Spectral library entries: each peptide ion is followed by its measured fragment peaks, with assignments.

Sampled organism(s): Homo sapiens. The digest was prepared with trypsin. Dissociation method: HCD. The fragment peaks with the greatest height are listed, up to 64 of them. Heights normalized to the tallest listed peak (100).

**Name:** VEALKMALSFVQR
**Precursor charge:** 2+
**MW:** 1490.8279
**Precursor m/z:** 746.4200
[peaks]
110.07: 10
120.08: 14 immonium F
129.10: 57
136.08: 32
147.11: 6
161.58: 6
175.12: 38 y1
185.13: 5 int(AL)
201.12: 8 a2
218.64: 6
228.14: 5 int(VQ)
229.12: 50 b2
235.12: 9
242.19: 8 int(LK)
256.00: 16
258.15: 7
274.01: 14
284.01: 70
297.03: 12
300.16: 89 b3
310.14: 10
313.03: 9
314.17: 6 int(EAL)
315.04: 62
413.24: 11 b4
465.96: 8
471.99: 15
496.99: 30
497.99: 10
507.97: 30
508.30: 14
509.99: 33
521.98: 8
539.01: 10
540.31: 9 y9++
579.35: 17
636.35: 41 y5
703.94: 9
743.42: 10 b7
749.43: 35 y6
772.42: 14
820.47: 84 y7
920.50: 8
934.47: 10
942.50: 10
951.52: 100 y8
1079.61: 56 y9
1117.78: 10
1215.01: 10
1263.71: 10 y11
1380.24: 12
1480.64: 9
Estimated probability: 90%

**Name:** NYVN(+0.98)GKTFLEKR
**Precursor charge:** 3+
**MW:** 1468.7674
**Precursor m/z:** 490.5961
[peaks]
101.07: 3
102.06: 3 immonium E
107.05: 3
110.07: 41
117.07: 6
119.05: 3
120.08: 16 immonium F
129.10: 94
130.09: 4
136.08: 100 immonium Y
136.09: 4
143.12: 3
145.06: 9
146.06: 18
147.11: 7
157.10: 3
173.13: 3
175.12: 51 y1
181.10: 3
186.12: 17 int(GK)
188.07: 8
191.08: 3
205.10: 3
209.14: 9
212.10: 5
221.10: 3
221.13: 6
233.09: 17
235.14: 11
237.13: 10
248.65: 3
249.10: 8
250.12: 73 a2
261.09: 4 b2-NH3
278.11: 10 b2
283.14: 17
288.20: 3
301.15: 5 int(N(+0.98)GK)
303.21: 34 y2
315.13: 3
359.24: 10
377.18: 3 b3
402.20: 3 int(N(+0.98)GKT)
432.26: 13 y3
461.28: 7 y7++
496.30: 3
538.30: 10 y9-H2O++
545.34: 16 y4
547.30: 24 y9++
553.32: 6
596.84: 3 y10++
610.34: 17
635.28: 3
676.36: 3
689.34: 3
692.41: 33 y5
693.40: 20
694.39: 3
775.44: 8 y6-H2O
776.43: 9 y6-NH3
793.46: 57 y6
978.57: 6 y8
1063.53: 3
1093.60: 6 y9
Estimated probability: 99%